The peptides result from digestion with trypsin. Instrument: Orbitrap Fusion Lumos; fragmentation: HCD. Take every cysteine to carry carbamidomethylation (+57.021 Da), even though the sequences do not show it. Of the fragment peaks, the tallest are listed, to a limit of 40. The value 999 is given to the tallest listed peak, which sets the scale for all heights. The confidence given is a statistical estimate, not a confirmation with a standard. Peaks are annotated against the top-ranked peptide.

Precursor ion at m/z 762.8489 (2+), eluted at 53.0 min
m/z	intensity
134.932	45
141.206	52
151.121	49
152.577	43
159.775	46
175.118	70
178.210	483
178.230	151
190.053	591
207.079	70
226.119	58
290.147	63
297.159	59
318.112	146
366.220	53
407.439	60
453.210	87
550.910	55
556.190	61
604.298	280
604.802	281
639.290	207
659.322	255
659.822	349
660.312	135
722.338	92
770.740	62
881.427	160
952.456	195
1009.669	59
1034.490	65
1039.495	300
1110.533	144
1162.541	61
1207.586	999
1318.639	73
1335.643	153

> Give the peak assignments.
175.118 (y1) | 290.147 (y2) | 453.210 (y3) | 639.290 (y4) | 881.427 (y5) | 952.456 (y6) | 1039.495 (y7) | 1110.533 (y8) | 1207.586 (y9) | 604.298 (y9²⁺) | 1335.643 (y10) | 190.053 (b1) | 318.112 (b2) | 659.322 (y10-H2O²⁺) | 659.822 (y10-NH3²⁺) | 226.119 (internal QP) | 297.159 (internal QPA) | 604.802 (y9²⁺ 13C)

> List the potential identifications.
{"[Acetyl]-M[Oxidation]QPASAK[GG]WYDR": "very strong"}

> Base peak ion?
Peak m/z 1207.586 -> y9: the last 9 residues (PASAKWYDR), charge 1+.

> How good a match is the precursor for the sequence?
theoretical_mz=762.8486; error=+0.4 ppm.

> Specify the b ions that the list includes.
b1 and b2.

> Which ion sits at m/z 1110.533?
The peak at m/z 1110.533 belongs to y8, i.e. the last 8 residues (ASAKWYDR), charge 1+.